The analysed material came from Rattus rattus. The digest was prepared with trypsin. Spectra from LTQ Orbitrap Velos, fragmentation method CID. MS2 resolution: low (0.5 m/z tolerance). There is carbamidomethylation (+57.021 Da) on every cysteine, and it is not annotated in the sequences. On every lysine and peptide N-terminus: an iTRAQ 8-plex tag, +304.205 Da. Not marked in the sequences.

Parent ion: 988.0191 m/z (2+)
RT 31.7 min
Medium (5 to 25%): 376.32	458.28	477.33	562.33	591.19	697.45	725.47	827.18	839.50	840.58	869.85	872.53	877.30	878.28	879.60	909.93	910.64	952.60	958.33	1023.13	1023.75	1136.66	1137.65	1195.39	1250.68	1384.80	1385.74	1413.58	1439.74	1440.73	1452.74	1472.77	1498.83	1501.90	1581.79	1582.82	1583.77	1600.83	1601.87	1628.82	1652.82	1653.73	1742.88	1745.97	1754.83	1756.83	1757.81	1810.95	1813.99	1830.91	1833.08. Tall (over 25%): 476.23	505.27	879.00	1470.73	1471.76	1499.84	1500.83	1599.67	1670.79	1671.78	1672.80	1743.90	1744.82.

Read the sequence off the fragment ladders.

Converting the precursor at m/z 988.0191 (2+) to neutral mass gives 1974.024 Da.

In the y series, reading runs from the C-terminus and begins at water plus a proton (19.018):
y(n) 476.23: +457.21 = an open gap
y(n) 591.19: +114.96 = D
y(n) 1136.66: +545.47 = a gap consistent with K(+304.21) + L/I
y(n) 1250.68: +114.02 = N
y(n) 1470.73: +220.05 = a gap consistent with G + Y
y(n) 1599.67: +128.94 = E
From the last y ion to the intact peptide (MH+): 375.36 = A with the terminal +304.21

Starting from a proton (1.007), the b series reads from the N-terminus:
b1 376.32: +375.31 = A with the terminal +304.21
b2 505.27: +128.95 = E
b3 562.33: +57.06 = G
b4 725.47: +163.14 = Y
b5 839.50: +114.03 = N
b6 952.60: +113.10 = L/I
b7 1384.80: +432.20 = K(+304.21)
b8 1499.84: +115.04 = D
b9 1628.82: +128.98 = E
b10 1743.90: +115.08 = D
Last b ion to whole peptide (MH+, less water): 213.12 = a gap consistent with G + R, or N + V

Partial sequence: AEGYNLKDED[213.12]. L is written for L/I.

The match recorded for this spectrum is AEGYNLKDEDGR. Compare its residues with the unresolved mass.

213.12: GR, 213.123 by calculation
The peptide's calculated mass is 1974.027 Da.

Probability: 0.99
Assigned peaks:
- b(1), 376.32
- y(4)-H2O, 458.28
- y(4), 476.23
- b(2), 505.27
- b(3), 562.33
- y(5), 591.19
- a(4), 697.45
- b(4), 725.47
- b(5), 839.50
- b(5) isotope, 840.58
- b(10)++, 872.53
- b(6), 952.60
- y(7), 1136.66
- y(7) isotope, 1137.65
- y(8), 1250.68
- b(7), 1384.80
- b(7) isotope, 1385.74
- y(10)-H2O, 1452.74
- y(10), 1470.73
- y(10) isotope, 1471.76
- b(8), 1499.84
- b(8) isotope, 1500.83
- y(11)-H2O, 1581.79
- y(11)-NH3, 1582.82
- y(11)-NH3 isotope, 1583.77
- y(11), 1599.67
- y(11) isotope, 1600.83
- b(9), 1628.82
- b(10), 1743.90
- b(10) isotope, 1744.82